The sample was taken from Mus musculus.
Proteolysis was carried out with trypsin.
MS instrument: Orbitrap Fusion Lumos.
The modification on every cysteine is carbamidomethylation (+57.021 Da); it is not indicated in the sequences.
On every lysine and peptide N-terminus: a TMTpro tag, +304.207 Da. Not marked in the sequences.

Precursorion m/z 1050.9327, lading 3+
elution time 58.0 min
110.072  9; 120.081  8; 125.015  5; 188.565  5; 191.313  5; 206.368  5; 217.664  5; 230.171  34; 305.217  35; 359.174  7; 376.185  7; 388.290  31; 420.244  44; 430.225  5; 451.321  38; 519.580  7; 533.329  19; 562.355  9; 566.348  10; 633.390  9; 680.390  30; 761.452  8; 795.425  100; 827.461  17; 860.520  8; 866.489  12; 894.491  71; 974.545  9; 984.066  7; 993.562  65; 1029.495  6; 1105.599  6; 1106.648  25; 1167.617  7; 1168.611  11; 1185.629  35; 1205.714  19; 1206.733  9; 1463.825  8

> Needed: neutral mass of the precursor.
The m/z less the proton mass (1.00728), all multiplied by 3, is 3149.776 Da.

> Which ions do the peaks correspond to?
y1 451.321; y2 566.348; y4 827.461; y7 1185.629; b1 420.244; b2 533.329; b3 680.390; b4 795.425; b5 894.491; b6 993.562; b7 1106.648; b8 1205.714; y7-H2O 1167.617; y7-NH3 1168.611; int(PNF) 359.174; int(EK) 562.355; int(AEK) 633.390; int(QAEK) 761.452; Imm-F 120.081; whole tag 305.217

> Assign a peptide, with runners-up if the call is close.
DLFDVVIVQAEKPNFFNDK, 99%

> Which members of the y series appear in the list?
y1, y2, y4 and y7.

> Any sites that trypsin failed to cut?
No site was missed.

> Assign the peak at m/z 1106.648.
That's b7 at m/z 1106.648, in other words the first 7 residues (DLFDVVI), charge 1+.